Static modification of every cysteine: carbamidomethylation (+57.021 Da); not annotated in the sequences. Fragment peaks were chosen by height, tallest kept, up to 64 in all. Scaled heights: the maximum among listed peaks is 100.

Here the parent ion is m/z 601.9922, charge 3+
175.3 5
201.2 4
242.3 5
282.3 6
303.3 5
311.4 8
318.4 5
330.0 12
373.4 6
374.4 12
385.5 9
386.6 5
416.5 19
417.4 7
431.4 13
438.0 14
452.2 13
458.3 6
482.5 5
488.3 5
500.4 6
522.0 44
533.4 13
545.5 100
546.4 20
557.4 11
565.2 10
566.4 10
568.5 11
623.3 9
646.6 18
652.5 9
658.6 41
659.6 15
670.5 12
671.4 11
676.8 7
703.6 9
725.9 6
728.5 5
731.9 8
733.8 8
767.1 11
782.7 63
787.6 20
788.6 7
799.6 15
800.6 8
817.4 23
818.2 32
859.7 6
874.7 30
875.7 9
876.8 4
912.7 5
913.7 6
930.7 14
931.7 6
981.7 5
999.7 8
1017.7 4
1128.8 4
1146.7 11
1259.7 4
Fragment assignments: {"175.3": "y1 +R", "303.3": "y2 +K", "416.5": "y3 +L", "545.5": "y4 +E", "658.6": "y5 +L", "787.6": "y6 +E", "874.7": "y7 +S", "438.0": "y7 2+", "703.6": "y11 2+", "670.5": "b5", "930.7": "b7 +FL", "1017.7": "b8 +S", "1146.7": "b9 +E", "1259.7": "b10 +L", "652.5": "b5-H2O", "799.6": "b6-H2O", "912.7": "b7-H2O", "913.7": "b7-NH3", "999.7": "b8-H2O", "500.4": "b8-H2O 2+", "330.0": "y5 2+ or y8 3+", "817.4": "b6 or y13 2+", "417.4": "y3 iso1", "546.4": "y4 iso1", "659.6": "y5 iso1", "788.6": "y6 iso1", "875.7": "y7 iso1", "931.7": "b7 iso1"}
Potential peptides:
#1 [Acetyl]-ENIRDFLSELELKR, 85%
Elemental formula: C79H130N22O26; Calculated monoisotopic mass: 1802.9527 Da; Error: +1.2 ppm; Precursor neutral mass: 1802.955 Da; Order taken from the database: E1-I3, R4-D5, F6-L7

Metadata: In terms of species, the sample is from Homo sapiens. Recorded for this sample: strain: MDA-MB-231; material: cells; extract: avidin pulldown of biotinylated proteins. Enzyme: trypsin. The experiment used LTQ Orbitrap Velos as its mass spectrometer. Low-resolution MS/MS; allow 0.5 m/z on fragment masses.